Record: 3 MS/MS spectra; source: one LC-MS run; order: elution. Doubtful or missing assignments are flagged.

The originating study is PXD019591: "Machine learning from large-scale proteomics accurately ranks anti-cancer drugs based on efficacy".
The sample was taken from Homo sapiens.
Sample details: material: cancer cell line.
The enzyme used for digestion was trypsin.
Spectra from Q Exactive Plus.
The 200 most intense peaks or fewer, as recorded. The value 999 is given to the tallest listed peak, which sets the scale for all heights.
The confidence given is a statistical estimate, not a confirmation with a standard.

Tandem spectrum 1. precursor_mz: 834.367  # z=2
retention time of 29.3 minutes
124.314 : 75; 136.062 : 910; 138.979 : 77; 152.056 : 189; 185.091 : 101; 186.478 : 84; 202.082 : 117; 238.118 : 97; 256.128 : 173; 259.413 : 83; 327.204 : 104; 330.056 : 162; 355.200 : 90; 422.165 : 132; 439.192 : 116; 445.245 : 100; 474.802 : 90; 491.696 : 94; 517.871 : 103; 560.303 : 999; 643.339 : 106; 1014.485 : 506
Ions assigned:
y6	560.303
b2 +SN	202.082
y5-18	445.245
y7-98	643.339
y11-98	1014.485
b5-18	439.192
int PS	185.091
int PSA-18	238.118
int PSA	256.128
int PSAV	355.200
Interpretation: SNPSAVAGNET[Phospho]PGASTK [90%]
Bonds covered: 2 of 16
Residues the ladder does not order: S1-N2, P3-T11, P12-K17

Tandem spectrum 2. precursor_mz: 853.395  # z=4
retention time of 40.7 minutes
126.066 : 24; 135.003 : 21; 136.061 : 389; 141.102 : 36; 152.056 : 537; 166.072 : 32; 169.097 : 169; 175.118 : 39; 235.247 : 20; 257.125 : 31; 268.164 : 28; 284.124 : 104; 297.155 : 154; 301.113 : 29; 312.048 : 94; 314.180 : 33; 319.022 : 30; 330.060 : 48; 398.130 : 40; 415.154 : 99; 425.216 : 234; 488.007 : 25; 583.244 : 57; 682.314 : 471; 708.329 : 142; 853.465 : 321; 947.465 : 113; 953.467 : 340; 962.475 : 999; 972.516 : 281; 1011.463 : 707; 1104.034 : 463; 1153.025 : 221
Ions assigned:
y1 +R	175.118
y9	972.516
y18^2	1011.463
y21^2 +PAD	1153.025
b5	415.154
b7 +PA	583.244
b8 +V	682.314
y5-17^2	314.180
y18-98^2	962.475
y21-98^2	1104.034
b5-17	398.130
int PA-28	141.102
int PA	169.097
int QQ	257.125
int PAV	268.164
int DPA	284.124
int PAQ	297.155
int QGD	301.113
int PAQQ	425.216
Interpretation: GGQGDPAVPAQQPADPSTPERQSS[Phospho]PSGSEQLVR [30%]; or GGQGDPAVPAQQPADPST[Phospho]PERQSSPSGSEQLVR [15%]; or GGQGDPAVPAQQPADPSTPERQS[Phospho]SPSGSEQLVR [10%]; or GGQGDPAVPAQQPADPS[Phospho]TPERQSSPSGSEQLVR [5%]
The fragments leave the site open.

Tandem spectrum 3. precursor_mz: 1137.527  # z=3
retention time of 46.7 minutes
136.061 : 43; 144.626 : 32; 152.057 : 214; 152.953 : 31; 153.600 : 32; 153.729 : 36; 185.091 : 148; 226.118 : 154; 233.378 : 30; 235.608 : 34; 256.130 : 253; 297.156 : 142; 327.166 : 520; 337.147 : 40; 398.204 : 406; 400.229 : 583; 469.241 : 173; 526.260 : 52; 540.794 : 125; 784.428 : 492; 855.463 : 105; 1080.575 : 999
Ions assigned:
y4	400.229
y8	784.428
y9 +A	855.463
y11 +PQ	1080.575
y11^2	540.794
b2 +[Acetyl]-AA	185.091
b3 +A	256.130
b4 +A	327.166
b5 +A	398.204
b6 +A	469.241
b7 +G	526.260
int QP	226.118
int PQA	297.156
Interpretation: [Acetyl]-AAAAAAGSGT[Phospho]PREEEGPAGEAAASQPQAPTSVPGAR [50%]; or [Acetyl]-AAAAAAGSGTPREEEGPAGEAAAS[Phospho]QPQAPTSVPGAR [20%]; or [Acetyl]-AAAAAAGS[Phospho]GTPREEEGPAGEAAASQPQAPTSVPGAR [15%]
The fragments leave the site open.